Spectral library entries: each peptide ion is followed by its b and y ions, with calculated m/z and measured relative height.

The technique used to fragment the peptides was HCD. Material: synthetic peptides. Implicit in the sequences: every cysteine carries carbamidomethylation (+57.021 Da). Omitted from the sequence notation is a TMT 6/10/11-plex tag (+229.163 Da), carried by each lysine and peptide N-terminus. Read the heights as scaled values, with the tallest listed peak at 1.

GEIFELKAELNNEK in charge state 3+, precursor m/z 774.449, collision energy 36
BEGIN PEAKS
287.19  0.192 "b1";
376.28  1.000 "y1";
416.23  0.615 "b2";
505.32  0.269 "y2";
529.32  0.385 "b3";
619.36  0.308 "y3";
638.39  0.577 "b7^2";
673.91  0.308 "b8^2";
676.39  0.231 "b4";
702.42  0.269 "y8^2";
733.40  0.423 "y4";
738.43  0.692 "b9^2";
758.96  0.308 "y9^2";
794.97  0.154 "b10^2";
805.43  0.500 "b5";
823.48  0.077 "y10^2";
846.49  0.385 "y5";
851.99  0.154 "b11^2";
897.01  0.192 "y11^2";
909.01  0.115 "b12^2";
918.51  0.231 "b6";
953.56  0.154 "y12^2";
973.54  0.192 "b13^2";
975.53  0.154 "y6";
1046.57  0.577 "y7";
1275.77  0.038 "b7";
1403.83  0.038 "y8"
END PEAKS

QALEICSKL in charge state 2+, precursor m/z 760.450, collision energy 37
BEGIN PEAKS
132.10  0.040 "y1";
358.23  1.000 "b1";
429.27  0.700 "b2";
489.36  0.210 "y2";
542.35  0.490 "b3";
576.39  0.330 "y3";
671.39  0.780 "b4";
694.90  0.290 "b8^2";
736.42  0.540 "y4";
784.48  0.310 "b5";
849.51  0.470 "y5";
944.51  0.110 "b6";
978.55  0.380 "y6";
1031.54  0.120 "b7";
1091.63  0.210 "y7";
1162.67  0.230 "y8"
END PEAKS

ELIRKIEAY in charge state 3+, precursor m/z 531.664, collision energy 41
BEGIN PEAKS
182.08  0.492 "y1";
253.12  0.164 "y2";
359.21  0.522 "b1";
371.24  0.119 "b4^2";
472.30  1.000 "b2";
561.35  0.075 "y7^2";
585.38  0.478 "b3";
617.89  0.328 "y8^2";
670.94  0.060 "b7^2";
741.48  0.313 "b4";
852.50  0.149 "y5";
1008.60  0.030 "y6"
END PEAKS